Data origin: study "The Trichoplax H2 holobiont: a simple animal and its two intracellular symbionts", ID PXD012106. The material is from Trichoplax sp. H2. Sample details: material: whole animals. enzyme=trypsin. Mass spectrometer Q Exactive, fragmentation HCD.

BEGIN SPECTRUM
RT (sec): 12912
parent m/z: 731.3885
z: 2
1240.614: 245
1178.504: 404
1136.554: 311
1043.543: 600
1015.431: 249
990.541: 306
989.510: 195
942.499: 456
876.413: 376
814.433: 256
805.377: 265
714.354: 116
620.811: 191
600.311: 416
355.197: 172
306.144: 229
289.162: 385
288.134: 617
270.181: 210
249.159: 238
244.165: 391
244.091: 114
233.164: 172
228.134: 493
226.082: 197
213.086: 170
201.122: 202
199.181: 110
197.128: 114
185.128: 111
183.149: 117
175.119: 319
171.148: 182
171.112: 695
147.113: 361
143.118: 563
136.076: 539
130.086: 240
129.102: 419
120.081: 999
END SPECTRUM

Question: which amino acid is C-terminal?
Arginine, written R.

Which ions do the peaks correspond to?
175.119  y1 +R
289.162  y3 +GG
600.311  y6 +PVD
814.433  y8 +TL
942.499  y10 +GA
1043.543  y11 +T
306.144  b3 +ASF
288.134  b3-H2O
120.081  immonium F

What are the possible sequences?
ASFITGATLPVDGGR (0.99)

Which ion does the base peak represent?
You are looking at immonium F at m/z 120.081, which corresponds to the immonium ion of phenylalanine.